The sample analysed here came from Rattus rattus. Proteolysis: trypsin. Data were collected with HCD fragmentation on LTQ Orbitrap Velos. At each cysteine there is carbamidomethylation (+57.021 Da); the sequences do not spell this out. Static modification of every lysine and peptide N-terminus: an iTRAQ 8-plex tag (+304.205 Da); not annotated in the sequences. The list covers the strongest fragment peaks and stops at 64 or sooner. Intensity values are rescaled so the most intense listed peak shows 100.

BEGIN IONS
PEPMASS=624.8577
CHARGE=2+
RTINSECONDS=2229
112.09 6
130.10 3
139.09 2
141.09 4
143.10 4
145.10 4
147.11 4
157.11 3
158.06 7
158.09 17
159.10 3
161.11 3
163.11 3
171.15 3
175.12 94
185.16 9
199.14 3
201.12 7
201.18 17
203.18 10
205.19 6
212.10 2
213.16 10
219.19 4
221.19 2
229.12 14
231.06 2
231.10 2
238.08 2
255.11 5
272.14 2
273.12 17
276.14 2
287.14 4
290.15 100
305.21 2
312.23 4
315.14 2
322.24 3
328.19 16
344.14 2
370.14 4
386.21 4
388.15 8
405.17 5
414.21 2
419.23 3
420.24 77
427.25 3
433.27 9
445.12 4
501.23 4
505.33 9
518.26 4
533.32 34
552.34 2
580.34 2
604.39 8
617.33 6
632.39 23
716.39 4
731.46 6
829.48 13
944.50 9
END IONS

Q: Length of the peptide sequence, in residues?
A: Length: 8 residues.

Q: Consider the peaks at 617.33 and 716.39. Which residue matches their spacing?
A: Observed 99.06, residue mass 99.07, matched to valine (V).

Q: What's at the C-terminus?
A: R, that is, arginine.

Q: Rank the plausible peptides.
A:
#1 DLVVIDDR: 0.99

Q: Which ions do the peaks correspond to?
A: 112.09 [imm R-17] | 157.11 [y1-18] | 158.09 [y1-17] | 171.15 [VV-28 internal] | 175.12 [y1] | 185.16 [LV-28 internal] | 199.14 [VV internal] | 201.12 [ID-28 internal] | 213.16 [LV internal] | 229.12 [ID internal] | 231.06 [DD internal] | 272.14 [y2-18] | 273.12 [y2-17] | 290.15 [y2] | 305.21 [cleaved tag] | 312.23 [LVV internal] | 328.19 [VID internal] | 344.14 [IDD internal] | 388.15 [y3-17] | 405.17 [y3] | 420.24 [b1] | 427.25 [VVID internal] | 501.23 [y4-17] | 505.33 [a2] | 518.26 [y4] | 533.32 [b2] | 604.39 [a3] | 617.33 [y5] | 632.39 [b3] | 716.39 [y6] | 731.46 [b4] | 829.48 [y7]

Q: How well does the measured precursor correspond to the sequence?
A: Compared with the calculated m/z (624.8587), the error amounts to -1.6 ppm.

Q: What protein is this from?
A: FIG4 phosphoinositide 5-phosphatase (Fig4, A6KTC8, Rattus norvegicus), residues 48 to 55.

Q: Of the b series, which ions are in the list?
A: b1, b2, b3 and b4.

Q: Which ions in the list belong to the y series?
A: y1, y2, y3, y4, y5, y6 and y7.